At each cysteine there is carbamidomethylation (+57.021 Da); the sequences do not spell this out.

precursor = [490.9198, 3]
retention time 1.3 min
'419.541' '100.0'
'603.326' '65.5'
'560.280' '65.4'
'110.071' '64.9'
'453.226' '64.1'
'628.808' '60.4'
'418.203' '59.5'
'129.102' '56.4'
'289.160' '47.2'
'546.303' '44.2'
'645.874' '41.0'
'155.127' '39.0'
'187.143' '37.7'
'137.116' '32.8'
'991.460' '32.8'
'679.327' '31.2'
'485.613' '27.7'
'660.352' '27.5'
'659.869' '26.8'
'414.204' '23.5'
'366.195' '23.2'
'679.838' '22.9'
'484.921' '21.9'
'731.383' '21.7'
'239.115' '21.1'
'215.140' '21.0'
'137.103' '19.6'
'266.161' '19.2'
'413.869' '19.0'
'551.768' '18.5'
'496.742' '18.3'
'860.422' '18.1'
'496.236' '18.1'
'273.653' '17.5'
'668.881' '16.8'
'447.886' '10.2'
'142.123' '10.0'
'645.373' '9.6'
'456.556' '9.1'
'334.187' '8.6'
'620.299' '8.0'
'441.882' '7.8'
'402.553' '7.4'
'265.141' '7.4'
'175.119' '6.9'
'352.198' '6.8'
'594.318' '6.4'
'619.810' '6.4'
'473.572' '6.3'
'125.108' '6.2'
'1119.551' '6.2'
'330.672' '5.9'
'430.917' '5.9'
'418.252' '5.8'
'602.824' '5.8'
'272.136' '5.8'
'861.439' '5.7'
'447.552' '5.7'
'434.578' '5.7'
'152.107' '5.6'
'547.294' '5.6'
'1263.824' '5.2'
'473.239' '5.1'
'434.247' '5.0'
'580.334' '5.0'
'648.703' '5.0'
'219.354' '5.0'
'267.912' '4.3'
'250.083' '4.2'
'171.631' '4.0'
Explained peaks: 175.119 = y1 +R; 289.160 = y2 +N; 418.203 = y3 +E; 546.303 = y4 +K; 273.653 = y4²⁺; 660.352 = y5 +N; 330.672 = y5²⁺; 731.383 = y6 +A; 366.195 = y6²⁺; 860.422 = y7 +E; 991.460 = y8 +M; 496.236 = y8²⁺; 1119.551 = y9 +K; 560.280 = y9²⁺; 628.808 = y10²⁺ +H; 419.541 = y10³⁺; 679.327 = y11²⁺ +T; 453.226 = y11³⁺; 215.140 = b2 +LT; 352.198 = b3 +H; 272.136 = y2-NH3; 265.141 = y4-NH3²⁺; 551.768 = y9-NH3²⁺; 619.810 = y10-H2O²⁺; 620.299 = y10-NH3²⁺; 334.187 = b3-H2O; 594.318 = b5-NH3; 187.143 = a2; 484.921 = precursor-H2O³⁺; 239.115 = TH internal; 266.161 = HK internal; 110.071 = imm(H)
ID: LTHKMEANKENR - 0.99
PTMs: none | Molecular formula: C60H103N21O20S | Explained intensity: 62% | Bonds covered: 11 of 11 | Species: Homo sapiens | Neutral mass: 1469.738 Da

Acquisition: Sample species: Homo sapiens. Conditions of this sample: extract: whole proteome; method: triplex SILAC (light/medium/heavy), basic reversed-phase fractionation, Q Exactive; silac mix: light lenalidomide 1 uM, medium lenalidomide 10 uM, heavy DMSO; fraction: 14. For digestion, trypsin was used. Fragment ions were generated by HCD.